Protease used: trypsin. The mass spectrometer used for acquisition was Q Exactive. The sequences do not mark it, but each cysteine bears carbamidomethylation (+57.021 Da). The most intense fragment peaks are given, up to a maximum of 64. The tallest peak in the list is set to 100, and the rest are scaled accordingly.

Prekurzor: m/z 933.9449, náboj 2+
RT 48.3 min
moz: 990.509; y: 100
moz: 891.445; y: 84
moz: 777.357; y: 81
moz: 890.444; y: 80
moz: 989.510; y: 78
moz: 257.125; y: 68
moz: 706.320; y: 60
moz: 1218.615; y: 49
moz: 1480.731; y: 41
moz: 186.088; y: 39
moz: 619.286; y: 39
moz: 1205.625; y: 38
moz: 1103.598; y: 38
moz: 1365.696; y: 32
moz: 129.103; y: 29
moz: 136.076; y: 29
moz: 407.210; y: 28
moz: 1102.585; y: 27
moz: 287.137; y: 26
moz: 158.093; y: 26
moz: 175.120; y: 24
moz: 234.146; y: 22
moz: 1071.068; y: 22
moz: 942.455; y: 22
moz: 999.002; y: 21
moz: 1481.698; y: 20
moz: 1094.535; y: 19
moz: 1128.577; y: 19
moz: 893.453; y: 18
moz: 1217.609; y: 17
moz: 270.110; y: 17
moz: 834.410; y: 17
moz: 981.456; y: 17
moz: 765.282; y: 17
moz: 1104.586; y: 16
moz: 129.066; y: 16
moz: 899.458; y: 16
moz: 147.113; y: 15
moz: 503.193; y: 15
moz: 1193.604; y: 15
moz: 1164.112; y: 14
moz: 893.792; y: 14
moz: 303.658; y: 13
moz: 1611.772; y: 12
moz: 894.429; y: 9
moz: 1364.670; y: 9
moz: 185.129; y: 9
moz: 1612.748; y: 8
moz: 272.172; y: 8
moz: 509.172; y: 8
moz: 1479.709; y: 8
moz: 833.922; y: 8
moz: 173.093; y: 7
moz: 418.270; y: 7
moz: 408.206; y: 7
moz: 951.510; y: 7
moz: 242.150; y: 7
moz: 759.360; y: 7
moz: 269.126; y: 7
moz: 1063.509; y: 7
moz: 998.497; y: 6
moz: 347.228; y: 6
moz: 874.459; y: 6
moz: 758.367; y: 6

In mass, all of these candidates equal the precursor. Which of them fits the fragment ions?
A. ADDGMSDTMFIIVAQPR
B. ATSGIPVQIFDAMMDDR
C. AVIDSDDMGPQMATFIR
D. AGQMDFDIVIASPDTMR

Answer: D, AGQMDFDIVIASPDTMR.

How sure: 0.99
Assigned peaks:
* 129.066 = b2
* 158.093 = y1-NH3
* 175.120 = y1
* 257.125 = b3
* 407.210 = y3
* 503.193 = b5
* 509.172 = int(MDFD)
* 619.286 = y5
* 706.320 = y6
* 765.282 = b7
* 777.357 = y7
* 890.444 = y8
* 891.445 = y8 isotope
* 989.510 = y9
* 1102.585 = y10
* 1217.609 = y11
* 1364.670 = y12
* 1479.709 = y13